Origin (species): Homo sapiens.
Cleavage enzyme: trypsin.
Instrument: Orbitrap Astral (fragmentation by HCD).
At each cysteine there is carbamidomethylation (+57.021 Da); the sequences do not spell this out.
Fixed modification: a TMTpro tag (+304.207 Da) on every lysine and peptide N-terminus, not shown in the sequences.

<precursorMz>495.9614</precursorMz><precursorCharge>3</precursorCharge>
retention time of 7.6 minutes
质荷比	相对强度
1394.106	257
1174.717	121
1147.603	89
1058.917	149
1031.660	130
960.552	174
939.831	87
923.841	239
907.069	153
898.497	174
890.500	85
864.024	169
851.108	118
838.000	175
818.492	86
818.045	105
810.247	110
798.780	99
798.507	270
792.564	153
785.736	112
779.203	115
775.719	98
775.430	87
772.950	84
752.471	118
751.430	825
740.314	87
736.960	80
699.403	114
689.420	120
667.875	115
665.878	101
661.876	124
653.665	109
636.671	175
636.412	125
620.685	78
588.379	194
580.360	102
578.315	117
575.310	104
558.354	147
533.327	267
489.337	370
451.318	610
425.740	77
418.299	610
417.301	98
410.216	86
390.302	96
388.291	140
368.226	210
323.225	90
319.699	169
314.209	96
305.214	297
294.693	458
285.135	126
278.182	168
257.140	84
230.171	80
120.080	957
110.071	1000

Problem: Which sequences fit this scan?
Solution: IAFDFHK, 99%

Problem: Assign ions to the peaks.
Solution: Imm-H 110.071, Imm-F 120.080, int(FH-CO) 257.140, int(FH) 285.135, y2++ 294.693, intact tag 305.214, y3++ 368.226, a1 390.302, b1 418.299, y4++ 425.740, y1 451.318, b2 489.337, y2 588.379, b3 636.412, b4 751.430, b5 898.497